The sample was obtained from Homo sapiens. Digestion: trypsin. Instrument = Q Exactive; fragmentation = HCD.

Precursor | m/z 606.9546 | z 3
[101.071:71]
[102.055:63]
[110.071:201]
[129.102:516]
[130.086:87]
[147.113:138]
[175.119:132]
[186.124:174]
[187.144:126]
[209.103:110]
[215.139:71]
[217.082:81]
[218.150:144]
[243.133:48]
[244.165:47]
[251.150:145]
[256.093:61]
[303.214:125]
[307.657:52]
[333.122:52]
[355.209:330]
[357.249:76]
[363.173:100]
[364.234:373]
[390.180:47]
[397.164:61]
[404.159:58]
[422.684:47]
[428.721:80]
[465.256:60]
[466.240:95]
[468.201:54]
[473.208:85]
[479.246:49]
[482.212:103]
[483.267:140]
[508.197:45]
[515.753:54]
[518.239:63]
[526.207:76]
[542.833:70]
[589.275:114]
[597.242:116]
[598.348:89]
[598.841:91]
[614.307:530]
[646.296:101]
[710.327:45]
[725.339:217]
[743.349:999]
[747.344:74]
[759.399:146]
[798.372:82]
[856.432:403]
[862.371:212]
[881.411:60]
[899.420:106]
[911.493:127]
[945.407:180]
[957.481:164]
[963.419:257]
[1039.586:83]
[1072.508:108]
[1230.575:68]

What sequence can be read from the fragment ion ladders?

The precursor's neutral mass is 1817.842 Da, given m/z 606.9546 and charge 3+.

y series read C-terminus first; origin at water plus a proton (19.018):
y1 147.113: +128.095 = K
y2 218.150: +71.037 = A
y3 355.209: +137.059 = H
y4 483.267: +128.058 = Q
y5 614.307: +131.040 = M
y6 743.349: +129.042 = E
y7 856.432: +113.083 = L/I
y8 957.481: +101.049 = T
y9 1072.508: +115.027 = D
y11 1230.575: +158.067 = perhaps A + S, or G + T (order unknown)
From the end of the y ladder to the whole peptide (MH+): 588.27 = a stretch that the mass alone does not identify

b ladder, read from the N-terminal end, beginning with a proton (1.007):
b2 186.124: +185.117 = perhaps G + K (order unknown)
b4 390.180: +204.056 = perhaps G + M(+15.99) (order unknown)
b5 518.239: +128.059 = Q
b6 589.275: +71.036 = A
b7 646.296: +57.021 = G
b8 747.344: +101.048 = T
b9 862.371: +115.027 = D
b10 963.419: +101.048 = T

Partial sequence: [gap 185.117][gap 204.056]QAGTDTLEMQHAK. L = Leu or Ile.

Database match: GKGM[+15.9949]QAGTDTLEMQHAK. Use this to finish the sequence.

- GK: calculated 185.116, observed 185.117
- GM[+15.9949]: calculated 204.057, observed 204.056
Whole peptide: calculated 1817.840 Da, measured 1817.842.

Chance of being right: 0.99
Assigned peaks: y1+ +K = 147.113, y2+ +A = 218.150, y3+ +H = 355.209, y4+ +Q = 483.267, y5+ +M = 614.307, y5++ = 307.657, y6+ +E = 743.349, y7+ +L = 856.432, y7++ = 428.721, y8+ +T = 957.481, y8++ = 479.246, y9+ +D = 1072.508, y11+ +GT = 1230.575, y16++ = 881.411, b2+ +GK = 186.124, b4+ +GM[+15.9949] = 390.180, b5+ +Q = 518.239, b6+ +A = 589.275, b7+ +G = 646.296, b8+ +T = 747.344, b9+ +D = 862.371, b10+ +T = 963.419, b10++ = 482.212, y1-H2O+ = 129.102, y1-NH3+ = 130.086, y4-H2O+ = 465.256, y4-NH3+ = 466.240, y6-H2O+ = 725.339, y6-H2O++ = 363.173, b9-CH4SO+ = 798.372, b9-H2O++ = 422.684, b10-CH4SO+ = 899.420, b10-H2O+ = 945.407, b10-H2O++ = 473.208, int. TL-CO = 187.144, int. HA = 209.103, int. TL = 215.139, int. TD = 217.082, int. LE = 243.133, int. GM[+15.9949]Q = 333.122, int. MQH = 397.164, int. GM[+15.9949]QA = 404.159, int. MQHA = 468.201, int. EMQH = 526.207, imm. Q = 101.071, imm. E = 102.055, imm. H = 110.071